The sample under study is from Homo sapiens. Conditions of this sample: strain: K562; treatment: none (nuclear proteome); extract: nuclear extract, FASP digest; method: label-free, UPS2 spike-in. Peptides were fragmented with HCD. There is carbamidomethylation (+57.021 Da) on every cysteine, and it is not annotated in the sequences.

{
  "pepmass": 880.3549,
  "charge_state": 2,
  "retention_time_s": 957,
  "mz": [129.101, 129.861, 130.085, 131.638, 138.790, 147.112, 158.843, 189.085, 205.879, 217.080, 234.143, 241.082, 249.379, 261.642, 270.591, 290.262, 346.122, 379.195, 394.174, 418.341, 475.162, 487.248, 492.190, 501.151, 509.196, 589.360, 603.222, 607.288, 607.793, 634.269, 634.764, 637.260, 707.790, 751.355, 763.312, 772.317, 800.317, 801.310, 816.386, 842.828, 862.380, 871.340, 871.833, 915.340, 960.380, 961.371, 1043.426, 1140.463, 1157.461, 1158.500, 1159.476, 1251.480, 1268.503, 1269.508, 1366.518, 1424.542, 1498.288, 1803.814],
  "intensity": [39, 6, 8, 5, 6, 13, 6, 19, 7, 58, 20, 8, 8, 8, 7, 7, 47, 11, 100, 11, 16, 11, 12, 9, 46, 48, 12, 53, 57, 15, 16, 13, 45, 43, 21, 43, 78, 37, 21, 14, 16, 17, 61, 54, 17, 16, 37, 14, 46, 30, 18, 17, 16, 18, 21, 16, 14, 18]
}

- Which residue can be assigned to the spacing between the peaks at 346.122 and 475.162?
  The residue matching the gap of 129.040 is glutamate (E), residue mass 129.043.

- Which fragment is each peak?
  147.112	y(1) +K
234.143	y(2) +S
394.174	y(3) +C
509.196	y(4) +D
637.260	y(5) +Q
800.317	y(6) +Y
915.340	y(7) +D
1043.426	y(8) +K
1157.461	y(9) +N
707.790	y(11)^2 +EQ
772.317	y(12)^2 +E
217.080	b(2) +SE
346.122	b(3) +E
475.162	b(4) +E
603.222	b(5) +Q
960.380	b(8) +NKD
1251.480	b(10) +YQ
1366.518	b(11) +D
129.101	y(1)-18
130.085	y(1)-17
1140.463	y(9)-17
1268.503	y(10)-17
634.269	y(10)-18^2
634.764	y(10)-17^2
763.312	y(12)-18^2
189.085	a(2)
871.340	precursor-18^2
871.833	precursor-17^2
1269.508	y(10)-17+i

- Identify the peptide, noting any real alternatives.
  SEEEQNKDYQDCSK
Reliability: very strong

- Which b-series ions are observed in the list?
  b2, b3, b4, b5, b8, b10 and b11.